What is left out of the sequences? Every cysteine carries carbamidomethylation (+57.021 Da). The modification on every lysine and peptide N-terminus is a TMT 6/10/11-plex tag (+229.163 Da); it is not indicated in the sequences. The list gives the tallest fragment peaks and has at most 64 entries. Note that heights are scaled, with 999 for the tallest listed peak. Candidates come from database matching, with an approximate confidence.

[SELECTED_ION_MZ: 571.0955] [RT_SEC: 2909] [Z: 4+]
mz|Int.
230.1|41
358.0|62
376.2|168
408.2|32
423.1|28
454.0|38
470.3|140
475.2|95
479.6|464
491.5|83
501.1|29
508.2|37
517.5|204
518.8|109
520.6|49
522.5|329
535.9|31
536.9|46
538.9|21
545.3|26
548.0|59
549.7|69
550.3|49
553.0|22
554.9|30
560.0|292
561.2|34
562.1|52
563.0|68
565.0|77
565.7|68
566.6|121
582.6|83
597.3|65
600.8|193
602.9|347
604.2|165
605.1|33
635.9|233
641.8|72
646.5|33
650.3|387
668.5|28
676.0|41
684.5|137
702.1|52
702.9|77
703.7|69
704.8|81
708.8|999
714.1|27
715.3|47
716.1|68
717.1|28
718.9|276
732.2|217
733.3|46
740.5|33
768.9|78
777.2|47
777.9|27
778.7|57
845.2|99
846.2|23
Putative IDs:
1. KSQAQAQVHLQEVK (confidence 99%)
Mods: only the fixed ones
Elemental formula: C92[13C]12H176N25[15N]3O28
Monoisotopic mass: 2280.3522 Da
Precursor error: +0.3 ppm
Explained intensity: 40%
Bond coverage: 7 of 13
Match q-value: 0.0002
Source protein: Synaptotagmin-5 (Syt5, Q9R0N5)
Residues: 62-75
Order not fixed by the main ion series: K1-A4, Q5-Q7, Q11-E12
Labelled peaks:
ion	m/z
y1	376.2
y10+++	470.3
y2	475.2
b9+++	479.6
precursor-H2O++++	566.6
b7++	600.8
b12+++	602.9
b13+++	635.9
b8++	650.3
y10++	704.8
b9++	718.9
y4	732.2
y4 13C	733.3
y5	845.2
y5 13C	846.2

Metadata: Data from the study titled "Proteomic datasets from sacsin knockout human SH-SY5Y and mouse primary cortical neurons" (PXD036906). Sample: Mus musculus. Digestion was done with trypsin. Note that fragmentation was by CID. Fragment m/z values are accurate only to about 0.5.